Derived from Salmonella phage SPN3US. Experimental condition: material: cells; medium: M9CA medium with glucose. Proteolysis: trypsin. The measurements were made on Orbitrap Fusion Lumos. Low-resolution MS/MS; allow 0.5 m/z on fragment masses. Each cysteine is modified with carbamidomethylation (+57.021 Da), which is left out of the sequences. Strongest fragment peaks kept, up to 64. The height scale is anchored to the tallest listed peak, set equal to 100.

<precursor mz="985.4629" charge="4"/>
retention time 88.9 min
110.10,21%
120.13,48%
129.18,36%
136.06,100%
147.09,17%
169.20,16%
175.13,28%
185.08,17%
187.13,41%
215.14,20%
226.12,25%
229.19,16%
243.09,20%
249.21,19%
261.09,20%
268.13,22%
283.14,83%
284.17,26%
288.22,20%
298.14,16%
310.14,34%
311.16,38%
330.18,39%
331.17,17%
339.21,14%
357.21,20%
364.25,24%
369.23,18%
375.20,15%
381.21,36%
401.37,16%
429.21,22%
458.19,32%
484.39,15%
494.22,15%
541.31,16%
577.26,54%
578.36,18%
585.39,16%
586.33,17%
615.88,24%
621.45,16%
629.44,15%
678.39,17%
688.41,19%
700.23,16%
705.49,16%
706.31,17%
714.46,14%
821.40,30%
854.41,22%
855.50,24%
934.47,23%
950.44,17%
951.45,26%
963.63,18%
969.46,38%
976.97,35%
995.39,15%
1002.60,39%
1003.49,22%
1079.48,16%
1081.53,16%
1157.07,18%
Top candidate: YFM[Oxidation]LNKPQGYVCSTDDPDHPTVLYFLDEPVAYK
Probability: 0.90
Molecular formula: C181H260N40O55S2
Calculated monoisotopic mass: 3937.8219 Da
Error: +0.1 ppm
Cleavages seen: 11 of 32
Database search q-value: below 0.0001
Observed mass: 3937.822 Da
Residues whose order the peaks leave open: Y1-F2, L4-D16, P17-Y24, P29-V30
Assigned peaks: y1 = 147.09, y2 = 310.14, y3 = 381.21, y5 = 577.26, y6 = 706.31, y7 = 821.40, y8 = 934.47, y9 = 1081.53, y9++ = 541.31, y17++ = 1002.60, b2 = 311.16, b3 = 458.19, y1-H2O = 129.18, y6-H2O = 688.41, a2 = 283.14, immonium H = 110.10, immonium F = 120.13, immonium Y = 136.06, y5 isotope = 578.36